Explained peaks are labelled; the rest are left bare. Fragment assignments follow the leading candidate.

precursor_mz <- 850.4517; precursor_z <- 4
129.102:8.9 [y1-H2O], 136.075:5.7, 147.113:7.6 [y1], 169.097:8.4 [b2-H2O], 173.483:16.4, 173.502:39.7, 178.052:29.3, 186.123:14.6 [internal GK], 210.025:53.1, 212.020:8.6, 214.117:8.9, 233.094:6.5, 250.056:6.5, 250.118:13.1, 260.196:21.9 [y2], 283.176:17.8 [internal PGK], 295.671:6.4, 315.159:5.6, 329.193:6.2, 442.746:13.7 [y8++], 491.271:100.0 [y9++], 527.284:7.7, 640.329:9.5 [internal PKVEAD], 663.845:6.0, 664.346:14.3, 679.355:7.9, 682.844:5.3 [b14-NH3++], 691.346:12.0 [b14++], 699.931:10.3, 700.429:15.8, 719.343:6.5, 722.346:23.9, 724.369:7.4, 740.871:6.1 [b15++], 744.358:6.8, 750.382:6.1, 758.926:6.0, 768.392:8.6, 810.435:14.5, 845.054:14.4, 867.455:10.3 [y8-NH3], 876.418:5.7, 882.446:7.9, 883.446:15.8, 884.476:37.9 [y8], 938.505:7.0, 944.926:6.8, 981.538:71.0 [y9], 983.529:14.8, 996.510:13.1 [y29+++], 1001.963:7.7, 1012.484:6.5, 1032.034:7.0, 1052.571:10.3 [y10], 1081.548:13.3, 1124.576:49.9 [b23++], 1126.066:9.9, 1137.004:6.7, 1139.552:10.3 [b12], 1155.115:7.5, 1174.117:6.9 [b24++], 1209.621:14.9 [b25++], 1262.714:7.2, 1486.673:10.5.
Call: VSAPGKPSQEASLEVGAPKVEADVAPPQVQGDLK [90%]
PTMs: none
Monoisotopic mass: 3397.7729 Da
Error: +1.4 ppm
Matched intensity: 48%
Source protein: AHNAK nucleoprotein 2 (Ahnak2, A0A7N9VR94)
Protein positions: 1716-1749
Peptide ends: one end was not made by the enzyme

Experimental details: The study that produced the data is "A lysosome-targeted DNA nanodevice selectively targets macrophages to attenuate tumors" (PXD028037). The sample was obtained from Mus musculus. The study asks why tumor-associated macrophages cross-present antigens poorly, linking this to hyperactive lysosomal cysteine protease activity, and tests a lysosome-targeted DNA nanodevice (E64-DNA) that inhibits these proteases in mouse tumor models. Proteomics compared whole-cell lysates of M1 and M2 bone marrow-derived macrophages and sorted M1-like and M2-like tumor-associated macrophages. The digesting enzyme was trypsin. Instrument and fragmentation method: Orbitrap Fusion Lumos, HCD.